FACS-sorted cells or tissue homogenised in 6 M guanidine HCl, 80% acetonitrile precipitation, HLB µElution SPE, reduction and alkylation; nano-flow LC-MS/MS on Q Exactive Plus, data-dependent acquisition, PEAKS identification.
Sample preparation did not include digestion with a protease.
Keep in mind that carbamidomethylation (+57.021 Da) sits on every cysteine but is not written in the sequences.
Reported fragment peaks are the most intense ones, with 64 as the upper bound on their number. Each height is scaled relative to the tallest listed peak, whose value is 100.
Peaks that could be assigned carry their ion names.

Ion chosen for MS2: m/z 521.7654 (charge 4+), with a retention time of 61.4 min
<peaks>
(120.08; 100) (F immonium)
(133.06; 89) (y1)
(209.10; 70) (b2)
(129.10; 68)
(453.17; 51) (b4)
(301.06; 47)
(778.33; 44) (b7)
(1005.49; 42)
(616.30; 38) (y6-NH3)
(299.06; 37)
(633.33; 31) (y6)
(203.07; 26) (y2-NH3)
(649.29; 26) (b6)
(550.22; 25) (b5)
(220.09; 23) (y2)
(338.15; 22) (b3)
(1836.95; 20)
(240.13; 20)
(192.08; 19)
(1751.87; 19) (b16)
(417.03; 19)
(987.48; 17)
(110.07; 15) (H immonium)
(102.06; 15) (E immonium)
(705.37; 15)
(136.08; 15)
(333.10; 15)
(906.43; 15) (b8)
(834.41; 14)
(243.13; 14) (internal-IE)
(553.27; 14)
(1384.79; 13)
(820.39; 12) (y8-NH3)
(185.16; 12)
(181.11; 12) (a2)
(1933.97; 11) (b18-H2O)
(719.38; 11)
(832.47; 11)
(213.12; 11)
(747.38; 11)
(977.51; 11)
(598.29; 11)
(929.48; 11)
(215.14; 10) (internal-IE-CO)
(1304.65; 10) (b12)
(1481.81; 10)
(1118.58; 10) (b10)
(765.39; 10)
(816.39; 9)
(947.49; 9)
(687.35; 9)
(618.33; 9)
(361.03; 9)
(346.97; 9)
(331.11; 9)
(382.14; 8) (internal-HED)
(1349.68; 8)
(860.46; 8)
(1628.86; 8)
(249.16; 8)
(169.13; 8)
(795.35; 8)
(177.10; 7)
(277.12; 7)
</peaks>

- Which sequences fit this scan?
  AHEDPVEKVIEGFSRGLSN
Reliability: 99%
Other possibilities: -

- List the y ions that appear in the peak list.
  y1, y2 and y6.

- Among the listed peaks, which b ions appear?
  b2, b3, b4, b5, b6, b7, b8, b10, b12 and b16.